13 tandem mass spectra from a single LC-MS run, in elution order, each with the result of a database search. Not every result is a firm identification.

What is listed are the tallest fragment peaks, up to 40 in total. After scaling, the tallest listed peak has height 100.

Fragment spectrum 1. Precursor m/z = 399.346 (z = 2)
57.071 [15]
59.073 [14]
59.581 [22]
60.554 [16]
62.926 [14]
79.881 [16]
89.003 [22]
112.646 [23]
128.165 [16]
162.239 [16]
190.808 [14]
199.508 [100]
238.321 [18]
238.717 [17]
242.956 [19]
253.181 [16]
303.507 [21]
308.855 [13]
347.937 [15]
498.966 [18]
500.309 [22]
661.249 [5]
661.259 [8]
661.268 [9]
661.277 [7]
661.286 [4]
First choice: unidentified

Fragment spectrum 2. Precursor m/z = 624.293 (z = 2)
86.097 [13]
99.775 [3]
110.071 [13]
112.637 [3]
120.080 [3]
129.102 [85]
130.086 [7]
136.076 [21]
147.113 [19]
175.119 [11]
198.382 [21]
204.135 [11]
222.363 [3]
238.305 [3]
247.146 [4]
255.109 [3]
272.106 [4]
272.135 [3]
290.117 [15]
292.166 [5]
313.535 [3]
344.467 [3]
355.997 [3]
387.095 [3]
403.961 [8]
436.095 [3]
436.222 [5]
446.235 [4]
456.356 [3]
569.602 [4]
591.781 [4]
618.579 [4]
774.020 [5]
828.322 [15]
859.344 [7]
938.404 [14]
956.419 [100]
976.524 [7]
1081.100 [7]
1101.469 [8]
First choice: none found

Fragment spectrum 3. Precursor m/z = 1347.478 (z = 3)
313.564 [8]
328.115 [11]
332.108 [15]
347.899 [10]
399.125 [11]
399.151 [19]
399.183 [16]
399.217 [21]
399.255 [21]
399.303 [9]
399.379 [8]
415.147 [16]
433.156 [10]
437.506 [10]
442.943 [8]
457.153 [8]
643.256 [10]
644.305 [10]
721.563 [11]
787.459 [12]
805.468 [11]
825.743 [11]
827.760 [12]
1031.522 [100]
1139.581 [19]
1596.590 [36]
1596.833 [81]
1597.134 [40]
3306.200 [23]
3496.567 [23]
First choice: unassigned

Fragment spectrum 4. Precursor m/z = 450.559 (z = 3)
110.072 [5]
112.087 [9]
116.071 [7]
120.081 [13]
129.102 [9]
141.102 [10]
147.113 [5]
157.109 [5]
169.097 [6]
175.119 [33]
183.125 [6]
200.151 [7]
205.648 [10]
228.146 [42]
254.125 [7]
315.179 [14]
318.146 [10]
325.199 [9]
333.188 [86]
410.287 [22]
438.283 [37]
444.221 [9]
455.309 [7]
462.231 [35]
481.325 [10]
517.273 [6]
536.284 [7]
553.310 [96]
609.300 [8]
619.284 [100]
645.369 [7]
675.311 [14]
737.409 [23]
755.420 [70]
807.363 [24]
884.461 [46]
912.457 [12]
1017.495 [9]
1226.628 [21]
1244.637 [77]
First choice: unassigned

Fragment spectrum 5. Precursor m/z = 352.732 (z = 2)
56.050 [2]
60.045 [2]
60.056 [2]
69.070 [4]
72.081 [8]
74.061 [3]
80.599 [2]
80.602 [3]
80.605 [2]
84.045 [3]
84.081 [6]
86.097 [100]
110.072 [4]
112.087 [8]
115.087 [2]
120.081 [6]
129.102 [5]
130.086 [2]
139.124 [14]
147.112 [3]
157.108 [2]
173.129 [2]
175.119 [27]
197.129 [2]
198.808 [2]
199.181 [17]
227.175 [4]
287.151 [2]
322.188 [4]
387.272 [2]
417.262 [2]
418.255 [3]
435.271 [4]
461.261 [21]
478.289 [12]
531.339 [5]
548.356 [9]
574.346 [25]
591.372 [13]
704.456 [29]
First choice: no peptide assigned

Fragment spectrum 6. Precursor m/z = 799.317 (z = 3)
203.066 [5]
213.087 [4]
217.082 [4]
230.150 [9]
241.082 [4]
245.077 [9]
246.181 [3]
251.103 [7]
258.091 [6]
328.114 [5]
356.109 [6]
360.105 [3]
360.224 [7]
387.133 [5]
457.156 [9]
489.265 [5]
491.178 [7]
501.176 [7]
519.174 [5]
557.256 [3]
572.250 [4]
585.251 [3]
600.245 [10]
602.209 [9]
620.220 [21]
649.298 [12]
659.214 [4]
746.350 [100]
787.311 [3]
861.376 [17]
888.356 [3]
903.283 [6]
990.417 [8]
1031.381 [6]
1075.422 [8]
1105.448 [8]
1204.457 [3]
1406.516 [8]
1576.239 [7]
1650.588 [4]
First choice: unidentified

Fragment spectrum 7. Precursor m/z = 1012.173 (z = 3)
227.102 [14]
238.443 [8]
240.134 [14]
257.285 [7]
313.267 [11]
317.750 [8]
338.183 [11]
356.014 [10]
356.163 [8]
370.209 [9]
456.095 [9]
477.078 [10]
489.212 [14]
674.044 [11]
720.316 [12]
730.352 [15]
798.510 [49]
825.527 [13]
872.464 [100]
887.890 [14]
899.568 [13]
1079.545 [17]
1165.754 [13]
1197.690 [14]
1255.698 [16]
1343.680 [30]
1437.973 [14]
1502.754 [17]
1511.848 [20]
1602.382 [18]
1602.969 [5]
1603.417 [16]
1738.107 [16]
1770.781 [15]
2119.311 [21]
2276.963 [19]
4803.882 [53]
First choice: no peptide assigned

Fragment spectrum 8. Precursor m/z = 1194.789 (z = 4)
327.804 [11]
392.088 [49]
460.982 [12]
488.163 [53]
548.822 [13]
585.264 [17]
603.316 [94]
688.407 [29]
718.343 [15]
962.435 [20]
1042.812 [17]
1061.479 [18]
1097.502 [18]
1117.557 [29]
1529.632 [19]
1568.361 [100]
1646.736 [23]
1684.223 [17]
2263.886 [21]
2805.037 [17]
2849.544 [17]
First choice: no confident match

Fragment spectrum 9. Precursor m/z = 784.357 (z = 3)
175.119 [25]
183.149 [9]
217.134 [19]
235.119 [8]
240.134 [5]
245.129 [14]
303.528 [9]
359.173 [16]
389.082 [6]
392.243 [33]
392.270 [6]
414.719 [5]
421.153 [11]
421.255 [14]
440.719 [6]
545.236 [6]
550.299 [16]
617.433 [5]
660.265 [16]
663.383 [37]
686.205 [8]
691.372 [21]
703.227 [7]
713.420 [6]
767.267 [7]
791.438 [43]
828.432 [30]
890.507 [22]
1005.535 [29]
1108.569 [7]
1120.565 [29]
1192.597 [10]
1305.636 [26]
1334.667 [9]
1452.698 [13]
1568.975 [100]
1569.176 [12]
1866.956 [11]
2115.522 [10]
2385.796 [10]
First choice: no reliable match
Several fragments fit a peptide of similar m/z: DDNGNWVPFNADDVQLEFVR (3+, m/z 784.03): 175.119 -> y1; 421.255 -> y3; 550.299 -> y4; 663.383 -> y5; 791.438 -> y6; 890.507 -> y7; 1005.535 -> y8; 1120.565 -> y9; 1305.636 -> y11

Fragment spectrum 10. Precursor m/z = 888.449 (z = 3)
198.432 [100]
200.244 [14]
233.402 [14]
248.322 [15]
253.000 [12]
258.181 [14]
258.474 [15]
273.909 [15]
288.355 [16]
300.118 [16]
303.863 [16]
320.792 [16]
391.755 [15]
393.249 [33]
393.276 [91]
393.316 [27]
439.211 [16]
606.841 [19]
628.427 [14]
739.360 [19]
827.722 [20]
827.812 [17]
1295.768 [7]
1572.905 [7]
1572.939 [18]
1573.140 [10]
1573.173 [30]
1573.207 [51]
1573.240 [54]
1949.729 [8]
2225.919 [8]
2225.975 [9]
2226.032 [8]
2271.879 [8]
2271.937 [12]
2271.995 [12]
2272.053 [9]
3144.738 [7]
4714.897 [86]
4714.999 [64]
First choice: no reliable match

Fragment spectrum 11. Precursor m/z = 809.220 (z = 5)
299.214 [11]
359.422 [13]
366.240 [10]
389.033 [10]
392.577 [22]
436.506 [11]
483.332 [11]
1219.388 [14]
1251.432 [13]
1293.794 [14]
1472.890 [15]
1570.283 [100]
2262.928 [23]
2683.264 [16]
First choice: no peptide assigned

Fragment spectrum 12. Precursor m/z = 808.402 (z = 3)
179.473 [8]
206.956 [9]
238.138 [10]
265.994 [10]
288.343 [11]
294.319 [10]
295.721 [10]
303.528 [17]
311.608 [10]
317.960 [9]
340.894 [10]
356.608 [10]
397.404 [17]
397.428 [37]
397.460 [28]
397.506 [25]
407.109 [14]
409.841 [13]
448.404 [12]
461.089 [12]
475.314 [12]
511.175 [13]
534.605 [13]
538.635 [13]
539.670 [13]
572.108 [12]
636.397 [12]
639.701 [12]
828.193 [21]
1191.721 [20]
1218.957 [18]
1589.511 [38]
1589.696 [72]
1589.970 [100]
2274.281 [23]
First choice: no reliable match

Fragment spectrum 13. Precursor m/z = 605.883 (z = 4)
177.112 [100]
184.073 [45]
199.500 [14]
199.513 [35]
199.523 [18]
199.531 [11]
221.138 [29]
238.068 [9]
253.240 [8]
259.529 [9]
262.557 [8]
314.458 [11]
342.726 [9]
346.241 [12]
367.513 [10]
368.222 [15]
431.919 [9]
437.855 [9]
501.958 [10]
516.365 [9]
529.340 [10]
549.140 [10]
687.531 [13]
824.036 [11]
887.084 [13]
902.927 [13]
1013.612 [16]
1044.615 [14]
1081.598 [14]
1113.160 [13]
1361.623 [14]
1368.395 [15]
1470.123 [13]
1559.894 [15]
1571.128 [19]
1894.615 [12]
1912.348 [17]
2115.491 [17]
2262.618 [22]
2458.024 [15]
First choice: unknown

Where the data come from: This one is from Schistosoma mansoni. Recorded for this sample: material: esophageal fragment; time: adult, 45 days after mouse infection. Digestion protease: trypsin.